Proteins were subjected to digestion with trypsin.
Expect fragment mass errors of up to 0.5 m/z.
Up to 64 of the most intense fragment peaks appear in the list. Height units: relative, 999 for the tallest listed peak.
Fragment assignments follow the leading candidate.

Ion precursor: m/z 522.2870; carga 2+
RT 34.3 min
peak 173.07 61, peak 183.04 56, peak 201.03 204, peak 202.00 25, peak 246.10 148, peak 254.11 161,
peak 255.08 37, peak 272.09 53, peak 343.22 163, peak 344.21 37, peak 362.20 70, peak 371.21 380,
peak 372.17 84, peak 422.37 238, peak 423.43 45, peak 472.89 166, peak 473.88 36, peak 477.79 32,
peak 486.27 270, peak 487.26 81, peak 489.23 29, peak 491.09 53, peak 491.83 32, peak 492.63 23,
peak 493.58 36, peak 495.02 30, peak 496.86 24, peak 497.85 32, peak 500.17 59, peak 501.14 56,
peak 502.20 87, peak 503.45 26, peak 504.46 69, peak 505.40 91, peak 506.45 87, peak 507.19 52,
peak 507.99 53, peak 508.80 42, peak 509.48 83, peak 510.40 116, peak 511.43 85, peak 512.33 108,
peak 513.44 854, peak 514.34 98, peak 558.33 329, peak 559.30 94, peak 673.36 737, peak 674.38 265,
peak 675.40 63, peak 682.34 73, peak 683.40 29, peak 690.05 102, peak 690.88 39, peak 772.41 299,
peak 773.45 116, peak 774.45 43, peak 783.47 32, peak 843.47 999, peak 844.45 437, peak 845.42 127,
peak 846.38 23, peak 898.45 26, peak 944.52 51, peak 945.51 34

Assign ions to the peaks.
a2 (173.07); b2-H2O (183.04); b2 (201.03); b3-H2O (254.11); b3 (272.09); a4 (343.22); y3 (362.20); b4 (371.21); b4 iso1 (372.17); y8²⁺ (422.37); y9²⁺ (472.89); b5 (486.27); b5 iso1 (487.26); precursor-H2O²⁺ (513.44); y5 (558.33); y5 iso1 (559.30); y6 (673.36); y6 iso1 (674.38); b7 (682.34); b7 iso1 (683.40); y7 (772.41); y7 iso1 (773.45); b8 (783.47); y8 (843.47); y8 iso1 (844.45); y9 (944.52); y9 iso1 (945.51)

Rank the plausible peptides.
VTAVDPVTNK
Probability: 90%